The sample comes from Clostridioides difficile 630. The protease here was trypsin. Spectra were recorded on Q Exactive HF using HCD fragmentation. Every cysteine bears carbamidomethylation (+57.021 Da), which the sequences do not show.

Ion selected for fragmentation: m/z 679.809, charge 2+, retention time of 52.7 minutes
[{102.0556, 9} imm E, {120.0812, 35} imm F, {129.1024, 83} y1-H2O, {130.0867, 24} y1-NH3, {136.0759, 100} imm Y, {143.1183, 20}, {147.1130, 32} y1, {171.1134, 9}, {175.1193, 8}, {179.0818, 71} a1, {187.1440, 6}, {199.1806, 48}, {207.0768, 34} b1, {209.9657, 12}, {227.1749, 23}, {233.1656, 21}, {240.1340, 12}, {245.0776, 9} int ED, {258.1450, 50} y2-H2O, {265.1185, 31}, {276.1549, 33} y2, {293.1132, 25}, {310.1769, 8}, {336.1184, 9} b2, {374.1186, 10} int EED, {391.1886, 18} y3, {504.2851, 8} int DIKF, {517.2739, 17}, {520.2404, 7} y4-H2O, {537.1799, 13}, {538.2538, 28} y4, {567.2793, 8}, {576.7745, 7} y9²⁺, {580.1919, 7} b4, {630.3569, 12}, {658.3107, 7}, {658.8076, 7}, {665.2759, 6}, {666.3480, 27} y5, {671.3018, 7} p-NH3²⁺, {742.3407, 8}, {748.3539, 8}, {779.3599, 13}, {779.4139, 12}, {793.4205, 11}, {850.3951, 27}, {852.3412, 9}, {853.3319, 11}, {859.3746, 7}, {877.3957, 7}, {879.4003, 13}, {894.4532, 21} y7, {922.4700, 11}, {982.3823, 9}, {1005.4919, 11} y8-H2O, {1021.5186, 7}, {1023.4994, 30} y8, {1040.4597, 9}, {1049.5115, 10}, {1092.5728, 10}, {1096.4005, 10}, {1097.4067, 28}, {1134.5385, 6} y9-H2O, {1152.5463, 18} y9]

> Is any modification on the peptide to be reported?
Yes. Modification list: carbamylation on the N-terminus.

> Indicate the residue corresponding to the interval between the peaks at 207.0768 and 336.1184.
The gap equals 129.0416 and corresponds to glutamate (E), which has a residue mass of 129.0426.

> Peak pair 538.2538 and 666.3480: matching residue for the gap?
The residue matching the gap of 128.0942 is lysine (K), residue mass 128.0950.

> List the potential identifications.
(carb)-YEEDIKFDEK (0.90)

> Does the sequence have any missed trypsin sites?
1 missed, following K6.

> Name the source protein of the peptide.
ATP/GTP-binding protein (CD630_32980, Q180E2), residues 296 to 305.

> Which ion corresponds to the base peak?
The m/z 136.0759 peak is imm Y, meaning the immonium ion of tyrosine.

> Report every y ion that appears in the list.
y1, y2, y3, y4, y5, y7, y8 and y9.